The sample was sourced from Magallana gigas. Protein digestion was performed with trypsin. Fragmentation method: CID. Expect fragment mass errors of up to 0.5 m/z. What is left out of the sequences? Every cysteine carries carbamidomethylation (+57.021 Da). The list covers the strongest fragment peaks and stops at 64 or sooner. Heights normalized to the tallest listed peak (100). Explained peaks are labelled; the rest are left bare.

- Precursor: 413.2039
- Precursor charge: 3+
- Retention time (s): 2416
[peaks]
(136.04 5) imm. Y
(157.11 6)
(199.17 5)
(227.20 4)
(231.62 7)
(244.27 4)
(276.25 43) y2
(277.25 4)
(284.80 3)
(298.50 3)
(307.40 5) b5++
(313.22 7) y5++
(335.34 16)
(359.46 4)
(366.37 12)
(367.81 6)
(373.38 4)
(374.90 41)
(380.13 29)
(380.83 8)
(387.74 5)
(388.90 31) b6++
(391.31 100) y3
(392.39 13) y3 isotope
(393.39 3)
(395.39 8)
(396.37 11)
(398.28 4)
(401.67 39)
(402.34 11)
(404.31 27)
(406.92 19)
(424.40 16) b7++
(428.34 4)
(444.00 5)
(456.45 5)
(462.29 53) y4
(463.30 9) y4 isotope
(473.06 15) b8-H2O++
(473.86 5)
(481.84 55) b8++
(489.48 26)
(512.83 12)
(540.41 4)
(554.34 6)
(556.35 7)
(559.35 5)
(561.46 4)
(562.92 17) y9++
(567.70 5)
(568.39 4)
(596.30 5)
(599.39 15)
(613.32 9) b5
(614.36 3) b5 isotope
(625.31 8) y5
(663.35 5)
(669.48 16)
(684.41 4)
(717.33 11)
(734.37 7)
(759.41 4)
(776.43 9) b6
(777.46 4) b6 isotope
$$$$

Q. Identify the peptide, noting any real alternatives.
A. LTHFNYADTR
Confidence: firm
Other possibilities: none

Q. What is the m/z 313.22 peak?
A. That peak, m/z 313.22, is y5++: the last 5 residues (YADTR), charge 2+.

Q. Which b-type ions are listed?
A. b5, b6, b7 and b8.